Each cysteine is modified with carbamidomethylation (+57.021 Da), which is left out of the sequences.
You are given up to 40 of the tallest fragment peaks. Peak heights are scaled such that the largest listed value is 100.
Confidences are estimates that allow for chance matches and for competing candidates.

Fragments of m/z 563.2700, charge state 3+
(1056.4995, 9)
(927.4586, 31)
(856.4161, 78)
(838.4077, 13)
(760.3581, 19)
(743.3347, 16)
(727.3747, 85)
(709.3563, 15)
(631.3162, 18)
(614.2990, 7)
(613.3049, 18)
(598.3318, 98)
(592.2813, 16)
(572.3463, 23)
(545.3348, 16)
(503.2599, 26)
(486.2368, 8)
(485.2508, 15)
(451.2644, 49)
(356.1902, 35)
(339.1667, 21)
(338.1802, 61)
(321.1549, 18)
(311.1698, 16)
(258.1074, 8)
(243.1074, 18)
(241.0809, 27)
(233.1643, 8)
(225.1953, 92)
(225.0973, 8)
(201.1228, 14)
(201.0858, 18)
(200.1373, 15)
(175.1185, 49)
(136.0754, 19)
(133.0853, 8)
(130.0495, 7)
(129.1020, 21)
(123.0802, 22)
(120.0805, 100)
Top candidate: QNLFQEAEEFLYR selected as M+1
Match confidence: 90%
Mods: none; Elemental formula: C77H111N19O24; Theoretical neutral mass: 1685.8049 Da; Matched intensity: 74%; Bond coverage: 11 of 12; Protein match: Proteasome activator complex subunit 2 (PSME2, Q9UL46); Protein positions: 22-34; Organism: Homo sapiens; Stretches of unproven order: Q1-N2
Labelled peaks:
175.1185 → y1 +R
338.1802 → y2 +Y
451.2644 → y3 +L
598.3318 → y4 +F
727.3747 → y5 +E
856.4161 → y6 +E
927.4586 → y7 +A
1056.4995 → y8 +E
243.1074 → b2 +QN
356.1902 → b3 +L
503.2599 → b4 +F
631.3162 → b5 +Q
760.3581 → b6 +E
321.1549 → y2-NH3
709.3563 → y5-H2O
838.4077 → y6-H2O
225.0973 → b2-H2O
339.1667 → b3-NH3
485.2508 → b4-H2O
486.2368 → b4-NH3
613.3049 → b5-H2O
743.3347 → b6-NH3
201.0858 → internal EA
258.1074 → internal QE
120.0805 → imm(F)
136.0754 → imm(Y)

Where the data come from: This one is from Homo sapiens. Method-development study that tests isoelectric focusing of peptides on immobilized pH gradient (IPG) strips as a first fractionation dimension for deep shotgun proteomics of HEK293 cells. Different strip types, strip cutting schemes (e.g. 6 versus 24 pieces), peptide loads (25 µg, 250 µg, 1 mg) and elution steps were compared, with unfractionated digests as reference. Experimental condition: run type: fraction series; strain: HEK293; material: cells; dose: 1 mg peptide; fraction: 02. The proteins had been digested by trypsin. Fragmentation by HCD.